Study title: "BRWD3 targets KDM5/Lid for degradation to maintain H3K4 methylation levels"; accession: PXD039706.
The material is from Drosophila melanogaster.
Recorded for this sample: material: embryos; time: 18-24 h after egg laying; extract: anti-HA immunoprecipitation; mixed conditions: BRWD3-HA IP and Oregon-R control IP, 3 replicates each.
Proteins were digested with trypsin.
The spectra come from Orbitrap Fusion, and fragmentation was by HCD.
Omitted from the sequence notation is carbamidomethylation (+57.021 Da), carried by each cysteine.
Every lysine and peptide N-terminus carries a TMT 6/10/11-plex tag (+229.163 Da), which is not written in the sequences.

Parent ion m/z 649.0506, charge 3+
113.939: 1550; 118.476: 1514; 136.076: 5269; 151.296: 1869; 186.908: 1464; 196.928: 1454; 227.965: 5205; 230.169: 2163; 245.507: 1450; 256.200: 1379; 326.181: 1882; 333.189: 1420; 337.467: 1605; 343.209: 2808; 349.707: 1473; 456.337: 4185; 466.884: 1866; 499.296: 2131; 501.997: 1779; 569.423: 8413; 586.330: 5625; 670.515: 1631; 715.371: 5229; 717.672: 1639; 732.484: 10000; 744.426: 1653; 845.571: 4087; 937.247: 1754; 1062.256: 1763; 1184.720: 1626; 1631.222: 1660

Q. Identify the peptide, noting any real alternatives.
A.
- LLIYLASNLESGVPAR (prob. 0.99)

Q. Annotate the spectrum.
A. 343.209 = y3 | 499.296 = y5 | 586.330 = y6 | 715.371 = y7 | 456.337 = b2 | 569.423 = b3 | 732.484 = b4 | 845.571 = b5 | 326.181 = y3-NH3 | 136.076 = imm Y | 230.169 = cleaved tag

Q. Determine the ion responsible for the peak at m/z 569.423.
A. m/z 569.423 is assigned as b3, that is, the first 3 residues (LLI), charge 1+.

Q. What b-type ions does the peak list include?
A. b2, b3, b4 and b5.